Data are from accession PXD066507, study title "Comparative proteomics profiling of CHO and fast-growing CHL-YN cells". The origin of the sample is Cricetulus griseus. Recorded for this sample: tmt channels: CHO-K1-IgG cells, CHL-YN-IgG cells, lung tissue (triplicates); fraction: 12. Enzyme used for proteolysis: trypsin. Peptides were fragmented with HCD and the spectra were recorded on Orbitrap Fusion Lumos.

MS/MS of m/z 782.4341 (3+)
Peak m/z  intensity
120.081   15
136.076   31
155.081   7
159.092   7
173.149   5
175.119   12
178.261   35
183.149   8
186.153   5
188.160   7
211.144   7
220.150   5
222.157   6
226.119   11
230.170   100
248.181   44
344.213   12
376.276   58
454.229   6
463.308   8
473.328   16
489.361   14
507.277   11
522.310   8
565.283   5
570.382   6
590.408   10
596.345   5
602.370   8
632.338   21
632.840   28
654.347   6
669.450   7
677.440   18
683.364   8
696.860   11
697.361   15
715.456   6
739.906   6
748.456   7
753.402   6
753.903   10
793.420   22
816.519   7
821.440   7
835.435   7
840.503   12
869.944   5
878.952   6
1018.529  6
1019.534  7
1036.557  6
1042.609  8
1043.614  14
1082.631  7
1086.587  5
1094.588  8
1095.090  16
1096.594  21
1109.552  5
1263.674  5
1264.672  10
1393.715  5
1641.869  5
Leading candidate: [TMT6plex]-NYFRPQIDELYSTIK[TMT6plex] [0.99]
PTMs: a TMT 6/10/11-plex tag on the N-terminus and a TMT 6/10/11-plex tag on K15
Theoretical neutral mass: 2344.2833 Da
Matched intensity: 53%
Cleavages seen: 10 of 14
Observed mass: 2344.280 Da
Order not fixed by the main ion series: R4-D8
Explained peaks: 120.081 immonium F | 136.076 immonium Y | 230.170 tag ion | 344.213 b1 | 376.276 y1 | 454.229 PQID internal | 489.361 y2 | 507.277 b2 | 590.408 y3 | 632.338 b8++ | 632.840 b8++ iso1 | 654.347 b3 | 677.440 y4 | 696.860 b9++ | 697.361 b9++ iso1 | 753.402 b10++ | 753.903 b10++ iso1 | 793.420 b4-NH3 | 840.503 y5 | 869.944 b12-NH3++ | 1018.529 b6-NH3 | 1019.534 b6-NH3 iso1 | 1082.631 y7 | 1263.674 b8